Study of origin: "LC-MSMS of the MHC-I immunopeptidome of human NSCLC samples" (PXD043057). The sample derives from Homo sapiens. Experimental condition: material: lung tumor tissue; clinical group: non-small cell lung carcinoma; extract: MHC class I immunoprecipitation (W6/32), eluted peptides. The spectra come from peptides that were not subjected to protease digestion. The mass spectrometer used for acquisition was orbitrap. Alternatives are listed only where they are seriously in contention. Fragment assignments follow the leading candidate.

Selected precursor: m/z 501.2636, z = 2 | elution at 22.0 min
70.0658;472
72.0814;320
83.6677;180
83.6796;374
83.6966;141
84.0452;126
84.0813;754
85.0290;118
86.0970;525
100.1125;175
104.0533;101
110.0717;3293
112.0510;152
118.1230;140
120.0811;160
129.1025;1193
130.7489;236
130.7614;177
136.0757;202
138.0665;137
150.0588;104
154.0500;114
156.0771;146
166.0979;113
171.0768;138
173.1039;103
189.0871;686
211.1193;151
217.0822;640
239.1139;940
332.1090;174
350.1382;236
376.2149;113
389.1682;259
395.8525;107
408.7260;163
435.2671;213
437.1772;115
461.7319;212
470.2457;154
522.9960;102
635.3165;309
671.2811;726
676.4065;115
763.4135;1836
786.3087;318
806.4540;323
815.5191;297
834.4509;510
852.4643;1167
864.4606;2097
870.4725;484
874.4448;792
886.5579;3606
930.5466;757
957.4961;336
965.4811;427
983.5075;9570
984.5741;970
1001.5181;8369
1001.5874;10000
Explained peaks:
y1 +M	150.0588
y5	635.3165
y6 +K	763.4135
y7 +T	864.4606
b2 +HT	239.1139
b6^2	376.2149
b7 +T	852.4643
b7-H2O	834.4509
a2	211.1193
parent	1001.5181
Imm-V	72.0814
Imm-E-H2O	84.0452
Imm-K-NH3	84.0813
Imm-M	104.0533
Imm-H	110.0717
Match: HTKERVTM
Estimated confidence: very strong
Alternative assignments: none in contention
Chemical formula: C41H72N14O13S | Calculated mass: 1000.5124 Da | Mass error: +0.2 ppm | Share of listed intensity explained: 35% | Bonds covered: 5 of 7 | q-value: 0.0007 | Protein's organism: Homo sapiens | Measured neutral mass: 1000.513 Da